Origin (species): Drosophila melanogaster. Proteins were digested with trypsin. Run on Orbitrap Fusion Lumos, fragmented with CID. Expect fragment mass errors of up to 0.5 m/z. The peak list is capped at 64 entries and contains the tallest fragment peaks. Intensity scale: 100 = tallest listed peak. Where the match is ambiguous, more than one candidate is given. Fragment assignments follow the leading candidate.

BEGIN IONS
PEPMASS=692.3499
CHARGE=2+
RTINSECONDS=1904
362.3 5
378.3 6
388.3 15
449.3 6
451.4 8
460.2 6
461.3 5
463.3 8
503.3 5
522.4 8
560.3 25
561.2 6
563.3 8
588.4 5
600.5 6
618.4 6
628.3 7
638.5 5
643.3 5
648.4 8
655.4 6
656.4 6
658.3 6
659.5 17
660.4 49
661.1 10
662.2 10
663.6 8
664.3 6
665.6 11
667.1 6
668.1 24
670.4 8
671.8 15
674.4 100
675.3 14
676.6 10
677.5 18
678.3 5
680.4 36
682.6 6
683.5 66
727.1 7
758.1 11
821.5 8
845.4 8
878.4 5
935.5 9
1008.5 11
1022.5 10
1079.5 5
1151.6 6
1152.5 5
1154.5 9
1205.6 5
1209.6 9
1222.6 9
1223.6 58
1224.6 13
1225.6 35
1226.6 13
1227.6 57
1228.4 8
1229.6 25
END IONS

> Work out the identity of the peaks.
821.5: y9, 878.4: y10 +G, 935.5: y11 +G, 1022.5: y12 +S, 362.3: b1 +[TMTpro]-G, 449.3: b2 +S, 563.3: b4 +GG, 660.4: b5 +P, 845.4: b8 +GGA, 1008.5: b9 +Y, 1209.6: b12 +GSG, 683.5: p-H2O++

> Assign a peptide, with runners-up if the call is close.
1. [TMTpro]-GSGGPGGAYGSGR [firm]

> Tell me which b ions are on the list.
b1, b2, b4, b5, b8, b9 and b12.

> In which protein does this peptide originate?
Protein lingerer (lig, Q86S05), residues 268 to 280.

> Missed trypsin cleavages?
No missed sites.